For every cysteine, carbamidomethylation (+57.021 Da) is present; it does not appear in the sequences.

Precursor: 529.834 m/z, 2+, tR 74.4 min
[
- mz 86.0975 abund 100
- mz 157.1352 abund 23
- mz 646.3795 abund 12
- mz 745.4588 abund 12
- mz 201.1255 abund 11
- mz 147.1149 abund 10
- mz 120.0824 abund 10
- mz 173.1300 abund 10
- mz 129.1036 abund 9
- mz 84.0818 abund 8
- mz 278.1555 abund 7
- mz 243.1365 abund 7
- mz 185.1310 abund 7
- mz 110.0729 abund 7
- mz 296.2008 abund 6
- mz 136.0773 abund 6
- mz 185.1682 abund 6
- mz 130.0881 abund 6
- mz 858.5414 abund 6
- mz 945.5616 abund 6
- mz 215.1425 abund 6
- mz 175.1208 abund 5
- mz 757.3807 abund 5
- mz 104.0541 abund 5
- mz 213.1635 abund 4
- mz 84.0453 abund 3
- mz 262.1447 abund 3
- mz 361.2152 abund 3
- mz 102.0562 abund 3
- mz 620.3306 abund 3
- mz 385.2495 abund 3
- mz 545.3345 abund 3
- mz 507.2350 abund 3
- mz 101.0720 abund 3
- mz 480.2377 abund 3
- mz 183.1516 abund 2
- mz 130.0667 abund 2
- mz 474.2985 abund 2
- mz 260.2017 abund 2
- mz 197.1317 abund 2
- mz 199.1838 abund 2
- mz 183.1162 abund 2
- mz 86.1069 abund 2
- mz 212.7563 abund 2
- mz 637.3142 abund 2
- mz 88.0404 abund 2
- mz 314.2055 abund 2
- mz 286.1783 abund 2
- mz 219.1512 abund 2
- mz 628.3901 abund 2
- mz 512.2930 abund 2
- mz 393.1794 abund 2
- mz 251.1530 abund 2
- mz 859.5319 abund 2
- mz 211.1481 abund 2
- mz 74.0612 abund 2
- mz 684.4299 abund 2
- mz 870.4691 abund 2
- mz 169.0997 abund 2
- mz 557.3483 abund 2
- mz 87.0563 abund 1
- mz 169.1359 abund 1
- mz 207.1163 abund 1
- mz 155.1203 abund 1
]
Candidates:
1. LSIVTALVDK	99%
PTMs: none; Chemical formula: C48H87N11O15; Matched intensity: 69%; Bond coverage: 9 of 9; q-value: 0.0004; Source protein: Acyl-coenzyme A thioesterase 9, mitochondrial (ACOT9, Q9Y305); Position in protein: 142-151; Protein's organism: Homo sapiens; Measured neutral mass: 1057.653 Da; Cleavage: one end was not made by the enzyme
Interpreted peaks:
ion	m/z
Imm-L/I	86.0975
internal-AL-CO	157.1352
y6	646.3795
y7	745.4588
b2	201.1255
y1	147.1149
a2	173.1300
y1-H2O	129.1036
Imm-K-NH3	84.0818
internal-AL	185.1310
b3-H2O	296.2008
internal-IV-CO	185.1682
y1-NH3	130.0881
y8	858.5414
y9	945.5616
internal-IV	213.1635
y2	262.1447
y3	361.2152
internal-IVTA	385.2495
y5	545.3345
y4	474.2985
b2-H2O	183.1162
Imm-D	88.0404
b3	314.2055
internal-TAL	286.1783
Imm-T	74.0612

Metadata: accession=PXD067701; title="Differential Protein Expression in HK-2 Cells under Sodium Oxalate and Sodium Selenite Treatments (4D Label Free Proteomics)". Derived from Homo sapiens. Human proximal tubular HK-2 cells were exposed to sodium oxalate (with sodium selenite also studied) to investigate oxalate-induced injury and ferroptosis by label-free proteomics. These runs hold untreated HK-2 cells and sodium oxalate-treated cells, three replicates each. The sample: strain: HK-2; material: cells. Digestion protease: trypsin. Recorded with HCD fragmentation (instrument: Q Exactive).